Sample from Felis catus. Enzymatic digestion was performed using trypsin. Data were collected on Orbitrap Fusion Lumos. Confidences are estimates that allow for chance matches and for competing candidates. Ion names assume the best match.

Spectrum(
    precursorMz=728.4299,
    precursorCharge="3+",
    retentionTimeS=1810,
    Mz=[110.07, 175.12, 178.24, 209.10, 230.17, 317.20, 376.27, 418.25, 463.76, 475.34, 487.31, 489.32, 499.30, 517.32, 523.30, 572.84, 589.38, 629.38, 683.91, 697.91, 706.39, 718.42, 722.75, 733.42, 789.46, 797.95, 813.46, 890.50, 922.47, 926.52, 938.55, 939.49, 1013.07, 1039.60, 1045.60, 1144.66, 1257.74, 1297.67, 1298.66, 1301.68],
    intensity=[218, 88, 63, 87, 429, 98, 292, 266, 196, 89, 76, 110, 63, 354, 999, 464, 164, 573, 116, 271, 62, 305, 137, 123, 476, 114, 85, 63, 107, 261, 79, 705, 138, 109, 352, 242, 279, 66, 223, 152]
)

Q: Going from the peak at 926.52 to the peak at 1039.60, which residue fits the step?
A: The distance between the peaks is 113.08, which fits the residue mass of leucine or isoleucine (L/I), 113.08.

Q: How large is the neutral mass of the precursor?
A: 2182.268 Da, the result of (m/z minus 1.00728) times 3.

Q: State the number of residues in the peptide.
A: 13 amino acid residues.

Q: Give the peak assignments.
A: 376.27 y1 +K[TMT6plex], 475.34 y2 +V, 589.38 y3 +N, 718.42 y4 +E, 789.46 y5 +A, 926.52 y6 +H, 463.76 y6^2, 1039.60 y7 +L, 1045.60 b5, 523.30 b5^2, 1144.66 b6 +V, 572.84 b6^2, 1257.74 b7 +L, 629.38 b7^2, 697.91 b8^2 +H, 733.42 b9^2 +A, 797.95 b10^2 +E, 722.75 precursor-NH3^3, 209.10 int(HA), 110.07 imm(H), 230.17 whole tag

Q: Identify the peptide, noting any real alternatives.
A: [TMT6plex]-K[TMT6plex]TQNDVLHAENVK[TMT6plex]
Assignment confidence: 99%

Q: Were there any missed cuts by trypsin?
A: 1 found, after K1.

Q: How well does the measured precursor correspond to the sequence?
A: Taking 728.4299 as the calculated m/z, the error equals 0.0 ppm.

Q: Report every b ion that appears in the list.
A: b5, b6, b7, b8, b9 and b10.